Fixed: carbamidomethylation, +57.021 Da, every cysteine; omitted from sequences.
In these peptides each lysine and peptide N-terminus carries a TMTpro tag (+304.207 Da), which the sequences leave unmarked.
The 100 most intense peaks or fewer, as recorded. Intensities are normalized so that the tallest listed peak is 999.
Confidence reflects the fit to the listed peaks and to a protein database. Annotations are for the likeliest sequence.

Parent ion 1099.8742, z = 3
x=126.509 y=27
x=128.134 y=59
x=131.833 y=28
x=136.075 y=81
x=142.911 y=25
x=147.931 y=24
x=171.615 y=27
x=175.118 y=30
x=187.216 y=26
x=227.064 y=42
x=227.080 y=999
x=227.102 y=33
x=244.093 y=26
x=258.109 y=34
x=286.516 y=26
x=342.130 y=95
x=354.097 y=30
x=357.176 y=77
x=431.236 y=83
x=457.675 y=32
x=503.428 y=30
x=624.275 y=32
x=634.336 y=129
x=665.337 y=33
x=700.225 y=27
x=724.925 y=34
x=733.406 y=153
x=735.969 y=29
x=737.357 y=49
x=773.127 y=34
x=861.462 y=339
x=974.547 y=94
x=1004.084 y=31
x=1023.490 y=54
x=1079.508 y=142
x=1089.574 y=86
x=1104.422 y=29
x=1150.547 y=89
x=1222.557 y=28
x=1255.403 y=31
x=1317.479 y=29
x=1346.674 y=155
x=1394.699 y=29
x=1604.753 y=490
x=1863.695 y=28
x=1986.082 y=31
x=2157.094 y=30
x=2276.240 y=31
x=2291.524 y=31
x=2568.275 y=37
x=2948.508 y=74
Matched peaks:
175.118: y1
624.275: y5
737.357: y6
1079.508: y10
1150.547: y11
1604.753: y15
634.336: b3
733.406: b4
861.462: b5
974.547: b6
1089.574: b7
1346.674: b9
227.102: internal-PE
244.093: internal-DQ
258.109: internal-QE
342.130: internal-PED
357.176: internal-QID
136.075: imm Y
128.134: reporter
Possible identities: {"DVDVQIDQEAYLPEDIAGGVEIYNGDR": "high"}
Chemical formula: C137[13C]7H222N34[15N]2O52
Error: -0.1 ppm
Matched intensity: 52%
Bonds covered: 12 of 26
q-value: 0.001
Protein match: ATPase H+ transporting V1 subunit E1 (Atp6v1e1, A0A8I6GFS9)
Location: 170-196
Organism: Rattus norvegicus
Stretches of unproven order: D1-D3, Q8-E9, A10-L12, P13-I16, G18-E21, Y23-D26

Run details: The sample was sourced from Rattus norvegicus. Photo-proximity labeling with antibody-conjugated flavin photocatalysts was used in live primary rat neurons to biotinylate and recover proteins near the GluA1 subunit of AMPA receptors. Enriched proteins were quantified by TMT multiplexed proteomics to find interactors, leading to a calcium sensor involved in homeostatic plasticity. The sample: material: primary neurons. The digestion used trypsin. Measured on Orbitrap Exploris 480. Fragments with a clear isotope pattern were recalculated as singly charged ions.